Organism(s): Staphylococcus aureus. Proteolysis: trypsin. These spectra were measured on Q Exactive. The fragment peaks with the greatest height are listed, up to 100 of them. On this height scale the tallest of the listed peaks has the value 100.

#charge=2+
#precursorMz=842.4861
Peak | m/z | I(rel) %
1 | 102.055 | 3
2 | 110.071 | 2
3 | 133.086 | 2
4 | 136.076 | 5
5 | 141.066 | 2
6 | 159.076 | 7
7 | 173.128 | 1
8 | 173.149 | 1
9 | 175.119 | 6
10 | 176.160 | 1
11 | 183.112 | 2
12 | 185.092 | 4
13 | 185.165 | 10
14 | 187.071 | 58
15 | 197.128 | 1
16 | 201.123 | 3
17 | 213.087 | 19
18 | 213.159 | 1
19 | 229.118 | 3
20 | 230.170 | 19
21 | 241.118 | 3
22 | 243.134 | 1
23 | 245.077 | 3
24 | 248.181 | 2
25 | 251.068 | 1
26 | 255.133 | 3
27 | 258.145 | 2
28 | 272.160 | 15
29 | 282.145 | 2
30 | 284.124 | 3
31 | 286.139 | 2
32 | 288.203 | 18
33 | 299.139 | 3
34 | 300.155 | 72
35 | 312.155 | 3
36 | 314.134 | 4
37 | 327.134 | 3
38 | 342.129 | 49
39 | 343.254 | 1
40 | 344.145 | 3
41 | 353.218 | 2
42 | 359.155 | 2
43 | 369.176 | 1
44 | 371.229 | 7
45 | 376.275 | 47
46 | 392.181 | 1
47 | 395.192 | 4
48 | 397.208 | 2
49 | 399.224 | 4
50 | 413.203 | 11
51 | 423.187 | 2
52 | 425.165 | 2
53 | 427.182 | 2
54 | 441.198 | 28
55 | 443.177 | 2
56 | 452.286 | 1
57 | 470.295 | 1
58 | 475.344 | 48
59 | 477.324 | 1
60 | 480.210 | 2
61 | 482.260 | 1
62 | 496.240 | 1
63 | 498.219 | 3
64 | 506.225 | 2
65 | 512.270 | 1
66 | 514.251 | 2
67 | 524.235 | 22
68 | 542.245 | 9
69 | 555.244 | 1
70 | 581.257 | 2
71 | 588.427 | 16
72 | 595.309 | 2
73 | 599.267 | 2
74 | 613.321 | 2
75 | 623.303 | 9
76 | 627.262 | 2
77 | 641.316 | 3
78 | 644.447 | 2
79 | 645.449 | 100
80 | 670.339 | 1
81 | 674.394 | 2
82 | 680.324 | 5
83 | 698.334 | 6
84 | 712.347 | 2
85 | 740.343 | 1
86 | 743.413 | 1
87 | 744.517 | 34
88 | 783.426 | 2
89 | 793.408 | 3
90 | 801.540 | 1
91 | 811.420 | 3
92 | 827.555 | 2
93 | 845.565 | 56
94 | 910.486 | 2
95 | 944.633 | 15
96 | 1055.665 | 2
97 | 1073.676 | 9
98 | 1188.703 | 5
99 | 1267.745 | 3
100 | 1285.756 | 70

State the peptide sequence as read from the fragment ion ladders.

Charge 2+ and m/z 842.4861 put the neutral mass of the precursor at 1682.958 Da.

Stepping through the y ions from the C-terminus, beginning from water plus a proton (19.018):
y1 376.275: +357.257 = K(+229.16)
y2 475.344: +99.069 = V
y3 588.427: +113.083 = L/I
y4 645.449: +57.022 = G
y5 744.517: +99.068 = V
y6 845.565: +101.048 = T
y7 944.633: +99.068 = V
y8 1073.676: +129.043 = E
y9 1188.703: +115.027 = D
y10 1285.756: +97.053 = P
End of the y ladder to MH+: 398.21 = unidentified residues

The b ladder begins at 1.007 (a proton) and is read from the N-terminus:
b(n) 187.071: +186.064 = a gap that may be W, or A + D, or E + G (this step gives no order)
b(n) 300.155: +113.084 = L/I
b(n) 399.224: +99.069 = V
b(n) 740.343: +341.119 = unidentified residues

Together the steps give [186.064 Da]LVPDEVTVGLVK[+229.1629], with each open stretch written as its mass. Read L as L or I.

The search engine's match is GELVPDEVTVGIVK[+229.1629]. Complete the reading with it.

Gap 186.064 -> GE (186.064)
Peptide mass: 1682.966 Da (calculated).

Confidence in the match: 99%
What each peak is: 102.06 imm(E) | 159.08 a2 | 173.13 int VT-CO | 183.11 int VT-H2O | 185.09 int PD-CO | 185.17 int LV-CO | 187.07 b2 | 197.13 int VP | 201.12 int VT | 213.09 int PD | 213.16 int LV | 229.12 int EV | 230.17 tag ion | 243.13 int EL | 245.08 int DE | 258.15 int TVG | 272.16 a3 | 282.15 b3-H2O | 300.16 b3 | 312.16 int VPD | 342.13 int PDE | 344.15 int DEV | 371.23 a4 | 376.28 y1 | 399.22 b4 | 441.20 int VPDE | 475.34 y2 | 542.25 int PDEVT | 588.43 y3 | 641.32 int PDEVTV | 645.45 y4 | 712.35 a7 | 740.34 b7 | 744.52 y5 | 827.56 y6-H2O | 845.57 y6 | 944.63 y7 | 1055.67 y8-H2O | 1073.68 y8 | 1188.70 y9 | 1267.75 y10-H2O | 1285.76 y10